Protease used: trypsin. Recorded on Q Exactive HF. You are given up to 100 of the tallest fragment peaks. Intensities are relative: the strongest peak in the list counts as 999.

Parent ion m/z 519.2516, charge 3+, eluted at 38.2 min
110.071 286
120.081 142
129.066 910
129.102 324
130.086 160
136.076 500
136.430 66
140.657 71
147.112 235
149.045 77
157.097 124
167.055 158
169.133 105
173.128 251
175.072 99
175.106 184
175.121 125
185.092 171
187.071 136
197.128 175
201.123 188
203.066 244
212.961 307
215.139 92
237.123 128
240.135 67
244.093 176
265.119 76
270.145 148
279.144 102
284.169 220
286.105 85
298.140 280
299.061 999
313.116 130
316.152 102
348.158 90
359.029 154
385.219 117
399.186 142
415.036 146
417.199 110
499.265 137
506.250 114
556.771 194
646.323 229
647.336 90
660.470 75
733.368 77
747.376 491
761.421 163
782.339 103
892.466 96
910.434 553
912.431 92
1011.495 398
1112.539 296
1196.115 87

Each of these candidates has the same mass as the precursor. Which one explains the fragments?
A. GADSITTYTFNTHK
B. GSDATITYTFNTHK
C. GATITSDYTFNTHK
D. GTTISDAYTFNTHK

The peptide is GADSITTYTFNTHK (A).

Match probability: 0.99
Fragment matches: 147.112 y1, 284.169 y2, 385.219 y3, 499.265 y4, 646.323 y5, 747.376 y6, 910.434 y7, 1011.495 y8, 506.250 y8²⁺, 1112.539 y9, 556.771 y9²⁺, 129.066 b2, 244.093 b3, 129.102 y1-H2O, 130.086 y1-NH3, 313.116 b4-H2O, 173.128 internal SI-CO, 175.072 internal DS-CO, 187.071 internal AD, 197.128 internal IT-H2O, 201.123 internal SI, 203.066 internal DS, 215.139 internal IT, 237.123 internal TY-CO, 265.119 internal TY, 298.140 internal DSI-H2O, 316.152 internal DSI, 417.199 internal DSIT, 110.071 imm H, 120.081 imm F, 136.076 imm Y